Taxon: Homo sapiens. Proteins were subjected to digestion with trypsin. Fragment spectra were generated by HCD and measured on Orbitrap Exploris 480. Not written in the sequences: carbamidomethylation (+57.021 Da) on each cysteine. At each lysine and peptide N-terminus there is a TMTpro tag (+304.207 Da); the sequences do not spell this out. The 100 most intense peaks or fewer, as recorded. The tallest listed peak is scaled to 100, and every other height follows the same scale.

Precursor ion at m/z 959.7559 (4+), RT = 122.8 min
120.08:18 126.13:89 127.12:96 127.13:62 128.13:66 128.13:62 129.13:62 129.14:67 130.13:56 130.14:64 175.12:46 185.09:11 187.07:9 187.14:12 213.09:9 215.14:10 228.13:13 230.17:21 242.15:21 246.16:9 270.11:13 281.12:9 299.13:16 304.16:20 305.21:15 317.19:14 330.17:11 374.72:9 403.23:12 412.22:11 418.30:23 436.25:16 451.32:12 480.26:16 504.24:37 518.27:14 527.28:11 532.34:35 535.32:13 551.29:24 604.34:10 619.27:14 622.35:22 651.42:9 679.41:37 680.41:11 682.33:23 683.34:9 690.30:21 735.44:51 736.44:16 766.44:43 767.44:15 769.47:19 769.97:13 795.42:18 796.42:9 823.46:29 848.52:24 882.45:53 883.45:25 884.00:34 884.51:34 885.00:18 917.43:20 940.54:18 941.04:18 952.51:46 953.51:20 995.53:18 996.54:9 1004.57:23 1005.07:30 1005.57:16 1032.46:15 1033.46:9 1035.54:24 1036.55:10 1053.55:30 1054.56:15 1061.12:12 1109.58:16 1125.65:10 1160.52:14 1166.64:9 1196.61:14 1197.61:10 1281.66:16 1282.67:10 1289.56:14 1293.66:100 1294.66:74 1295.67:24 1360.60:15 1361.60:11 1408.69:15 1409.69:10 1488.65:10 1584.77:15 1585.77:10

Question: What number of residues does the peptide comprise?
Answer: Number of residues: 28.

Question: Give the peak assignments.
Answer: reporter 127.12; reporter 126.13; reporter 129.14; reporter 128.13; reporter 130.14; reporter 127.13; reporter 128.13; reporter 129.13; reporter 130.13; b4 735.44; y1 175.12; y4 504.24; b10++ 884.00; b10++ isotope 884.51; b12++ isotope 1005.07; b5 848.52; b12++ 1004.57; b3 622.35; y6 690.30; y8 917.43; y2 304.16; b8++ 769.47; b10++ 2nd isotope 885.00; b11++ isotope 941.04; b11++ 940.54; b4 isotope 736.44; b12++ 2nd isotope 1005.57; b1 436.25; y12 1360.60; tag ion 305.21; y9 1032.46; y11 1289.56; y5 619.27; y10 1160.52; b8++ isotope 769.97; b2 535.32; b13++ 1061.12; y12 isotope 1361.60; b3-H2O 604.34; y13 1488.65; y9 isotope 1033.46

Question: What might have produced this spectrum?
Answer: MVSLLQEKNDLQLQVQAEQDNLADAEER
Confidence: 99%
Likely also present: LNFSGETLDSTDPSNLSLMAYAAR, 3+, precursor 959.81. Ions: y2 246.16; y3 317.19; y4 480.26; b2 532.34; y5 551.29; b3 679.41; y6 682.33; b4 766.44; y7 795.42; b5 823.46; y8 882.45; b6 952.51; y9 995.53; b7 1053.55; y10 1109.58; b8 1166.64; y11 1196.61; b9 1281.66; y12 1293.66; y13 1408.69; b12 1584.77